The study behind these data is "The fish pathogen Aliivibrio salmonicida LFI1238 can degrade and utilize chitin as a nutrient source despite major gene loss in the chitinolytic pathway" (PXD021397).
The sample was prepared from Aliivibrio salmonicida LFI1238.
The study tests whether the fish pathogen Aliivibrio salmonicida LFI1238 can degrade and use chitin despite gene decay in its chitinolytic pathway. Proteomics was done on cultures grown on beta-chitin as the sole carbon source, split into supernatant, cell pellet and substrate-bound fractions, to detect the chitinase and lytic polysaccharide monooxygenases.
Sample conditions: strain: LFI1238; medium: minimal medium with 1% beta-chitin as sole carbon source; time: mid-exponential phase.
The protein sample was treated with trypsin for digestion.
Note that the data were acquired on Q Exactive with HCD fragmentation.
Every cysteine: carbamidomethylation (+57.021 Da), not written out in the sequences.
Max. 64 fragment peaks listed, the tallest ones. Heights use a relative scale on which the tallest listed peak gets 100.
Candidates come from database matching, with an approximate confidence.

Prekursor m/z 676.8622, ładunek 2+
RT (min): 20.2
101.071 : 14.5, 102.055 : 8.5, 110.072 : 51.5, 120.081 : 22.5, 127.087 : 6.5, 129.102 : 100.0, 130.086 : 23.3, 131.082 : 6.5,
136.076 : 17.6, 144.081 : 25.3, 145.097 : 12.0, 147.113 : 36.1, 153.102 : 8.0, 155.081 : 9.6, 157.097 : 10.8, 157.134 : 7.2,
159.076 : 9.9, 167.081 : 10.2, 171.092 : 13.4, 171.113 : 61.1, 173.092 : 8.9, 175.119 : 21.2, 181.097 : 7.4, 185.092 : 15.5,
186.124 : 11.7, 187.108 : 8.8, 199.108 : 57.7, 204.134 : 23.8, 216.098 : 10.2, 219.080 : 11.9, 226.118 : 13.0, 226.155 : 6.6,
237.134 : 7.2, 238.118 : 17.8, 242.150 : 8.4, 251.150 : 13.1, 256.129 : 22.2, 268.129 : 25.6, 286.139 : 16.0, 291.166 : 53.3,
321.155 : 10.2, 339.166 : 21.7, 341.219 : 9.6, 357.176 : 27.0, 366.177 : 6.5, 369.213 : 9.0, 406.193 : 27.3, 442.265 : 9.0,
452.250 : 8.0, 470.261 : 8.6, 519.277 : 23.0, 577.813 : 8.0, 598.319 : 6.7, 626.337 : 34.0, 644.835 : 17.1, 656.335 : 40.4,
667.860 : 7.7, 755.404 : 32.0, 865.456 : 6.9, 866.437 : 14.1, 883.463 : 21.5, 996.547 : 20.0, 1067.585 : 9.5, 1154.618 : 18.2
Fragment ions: y(1) +K = 147.113 | y(2) +G = 204.134 | y(3) +S = 291.166 | y(4) +D = 406.193 | y(5) +L = 519.277 | y(6) +H = 656.335 | y(7) +V = 755.404 | y(8) +Q = 883.463 | y(9) +L = 996.547 | y(10) +A = 1067.585 | y(11) +S = 1154.618 | y(11)++ = 577.813 | y(12)++ +P = 626.337 | b(2) +TP = 199.108 | b(3) +S = 286.139 | b(4) +A = 357.176 | b(5) +L = 470.261 | b(6) +Q = 598.319 | y(1)-H2O = 129.102 | y(1)-NH3 = 130.086 | y(2)-H2O = 186.124 | y(2)-NH3 = 187.108 | y(8)-H2O = 865.456 | y(8)-NH3 = 866.437 | b(2)-H2O = 181.097 | b(3)-H2O = 268.129 | b(4)-H2O = 339.166 | b(5)-H2O = 452.250 | a(2) = 171.113 | a(5) = 442.265 | precursor-H2O++ = 667.860 | internal SA-CO = 131.082 | internal PS-CO = 157.097 | internal SA = 159.076 | internal PS-H2O = 167.081 | internal PS = 185.092 | internal VH = 237.134 | internal PSA-H2O = 238.118 | internal LQ = 242.150 | internal HL = 251.150 | internal PSA = 256.129 | internal LQV = 341.219 | internal HLD = 366.177 | internal PSAL = 369.213 | Imm-Q = 101.071 | Imm-H = 110.072
ID: TPSALQVHLDSGK
Confidence: very strong
Modified residues: none; Theoretical neutral mass: 1351.7096 Da; Mass error: +0.2 ppm; Explained intensity: 81%; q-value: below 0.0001; Source protein: DNA-binding protein (VSAL_I2145, B6EIG2); Location: 118-130; Measured neutral mass: 1351.710 Da; Residues whose order the peaks leave open: none